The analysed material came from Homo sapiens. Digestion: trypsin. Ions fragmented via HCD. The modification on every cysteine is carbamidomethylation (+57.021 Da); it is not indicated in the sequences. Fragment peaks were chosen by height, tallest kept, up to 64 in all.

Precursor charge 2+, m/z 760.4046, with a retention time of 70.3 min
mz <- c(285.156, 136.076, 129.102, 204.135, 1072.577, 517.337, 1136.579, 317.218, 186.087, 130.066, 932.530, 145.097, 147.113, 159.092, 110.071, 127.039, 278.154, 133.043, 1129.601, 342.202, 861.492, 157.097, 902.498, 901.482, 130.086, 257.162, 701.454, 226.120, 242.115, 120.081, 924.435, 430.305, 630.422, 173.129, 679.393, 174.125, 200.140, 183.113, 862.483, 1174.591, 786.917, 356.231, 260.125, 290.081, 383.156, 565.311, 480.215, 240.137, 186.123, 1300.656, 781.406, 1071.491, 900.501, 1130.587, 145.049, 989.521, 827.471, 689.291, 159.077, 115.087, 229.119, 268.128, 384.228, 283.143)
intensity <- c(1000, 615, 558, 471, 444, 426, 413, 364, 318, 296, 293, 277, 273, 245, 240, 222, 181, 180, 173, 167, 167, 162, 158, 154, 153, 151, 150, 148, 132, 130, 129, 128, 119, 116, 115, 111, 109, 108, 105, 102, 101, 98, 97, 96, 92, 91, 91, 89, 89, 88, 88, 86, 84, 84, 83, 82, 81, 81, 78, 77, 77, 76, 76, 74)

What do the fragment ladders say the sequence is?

Taking the precursor at m/z 760.4046 with its charge of 2+, we get a neutral mass of 1518.795 Da.

y series, read from the C-terminus, beginning at water plus a proton (19.018):
y1 147.113: +128.095 = K
y2 204.135: +57.022 = G
y3 317.218: +113.083 = L/I
y4 430.305: +113.087 = L/I
y5 517.337: +87.032 = S
y6 630.422: +113.085 = L/I
y7 701.454: +71.032 = A
y8 861.492: +160.038 = C(+57.02)
y9 932.530: +71.038 = A
y11 1136.579: +204.049 = perhaps G + M(+15.99) (order unknown)
MH+ exceeds the last y ion by 383.22, corresponding to unidentified residues

The b ions, taken from the N-terminus, build up from a proton (1.007):
b? 157.097: +156.090 = perhaps R, or G + V (order unknown)
b? 285.156: +128.059 = Q
b? 384.228: +99.072 = V

From these steps alone: <156.090>QV<204.049>ACALSLLGK. Mass does not tell L from I, so L stands for either.

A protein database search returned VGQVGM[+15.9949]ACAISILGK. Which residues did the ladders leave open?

The gap of 156.090 is VG, calculated 156.090.
The gap of 204.049 is GM[+15.9949], calculated 204.057.
Its calculated mass is 1518.790 Da, and the precursor gives 1518.795.

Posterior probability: 0.99
Labelled peaks: y1 (147.113), y2 (204.135), y3 (317.218), y4 (430.305), y5 (517.337), y6 (630.422), y7 (701.454), y8 (861.492), y9 (932.530), y11 (1136.579), b2 (157.097), b3 (285.156), b4 (384.228), y1-NH3 (130.086), y2-H2O (186.123), y11-CH4SO (1072.577), b3-NH3 (268.128), a2 (129.102), a3 (257.162), a4 (356.231), internal-GQ (186.087), imm(C(cam)) (133.043)